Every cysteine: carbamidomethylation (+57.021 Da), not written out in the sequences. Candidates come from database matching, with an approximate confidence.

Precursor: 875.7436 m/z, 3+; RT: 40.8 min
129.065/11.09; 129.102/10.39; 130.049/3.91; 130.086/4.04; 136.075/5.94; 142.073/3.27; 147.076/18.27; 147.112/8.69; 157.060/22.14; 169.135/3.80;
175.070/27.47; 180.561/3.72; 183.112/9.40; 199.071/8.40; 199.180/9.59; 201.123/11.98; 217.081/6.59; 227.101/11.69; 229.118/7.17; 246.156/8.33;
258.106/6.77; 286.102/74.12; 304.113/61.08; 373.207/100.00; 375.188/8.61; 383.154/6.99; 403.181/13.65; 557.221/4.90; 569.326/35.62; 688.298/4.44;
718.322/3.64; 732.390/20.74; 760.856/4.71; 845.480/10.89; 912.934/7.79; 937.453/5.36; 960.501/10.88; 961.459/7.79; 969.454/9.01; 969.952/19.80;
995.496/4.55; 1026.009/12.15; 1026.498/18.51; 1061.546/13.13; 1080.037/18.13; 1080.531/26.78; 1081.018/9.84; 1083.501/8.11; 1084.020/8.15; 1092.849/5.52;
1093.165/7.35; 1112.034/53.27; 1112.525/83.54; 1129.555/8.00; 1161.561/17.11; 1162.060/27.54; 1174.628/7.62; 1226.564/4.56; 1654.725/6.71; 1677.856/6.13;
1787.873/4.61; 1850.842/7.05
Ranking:
1. SSEVGDLNM[Oxidation]GDSDKITDIYPVPEK	near certain
Chemical formula: C111H177N27O44S
Calculated monoisotopic mass: 2624.2163 Da
Precursor mass error: -2.8 ppm
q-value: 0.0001
From protein: K Homology domain-containing protein (fubl-2, Q23487)
Species: Caenorhabditis elegans
Measured neutral mass: 2624.209 Da
Ion assignments:
* 129.102 = y1-H2O
* 130.086 = y1-NH3
* 136.075 = imm(Y)
* 147.076 = a2
* 147.112 = y1
* 157.060 = b2-H2O
* 175.070 = b2
* 199.071 = internal SE-H2O
* 201.123 = internal EV-CO
* 217.081 = internal SE
* 227.101 = internal PE
* 229.118 = internal EV
* 286.102 = b3-H2O
* 304.113 = b3
* 373.207 = y3
* 375.188 = a4
* 403.181 = b4
* 557.221 = b6-H2O
* 569.326 = y5
* 732.390 = y6
* 845.480 = y7
* 937.453 = y17-CH4SO^2+
* 960.501 = y8
* 969.454 = y17^2+
* 969.952 = y17^2+ iso1
* 1026.009 = y18^2+
* 1061.546 = y9
* 1083.501 = y19^2+
* 1112.034 = y20^2+
* 1129.555 = y21-CH4SO^2+
* 1161.561 = y21^2+
* 1162.060 = y21^2+ iso1
* 1174.628 = y10

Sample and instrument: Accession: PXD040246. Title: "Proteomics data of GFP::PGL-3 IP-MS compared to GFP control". Biological source: Caenorhabditis elegans. Conditions of this sample: material: embryos; treatment: heat stress (26 °C); extract: GFP-Trap immunoprecipitation. Proteins were subjected to digestion with trypsin. Which instrument and fragmentation? Orbitrap Exploris 480 and HCD.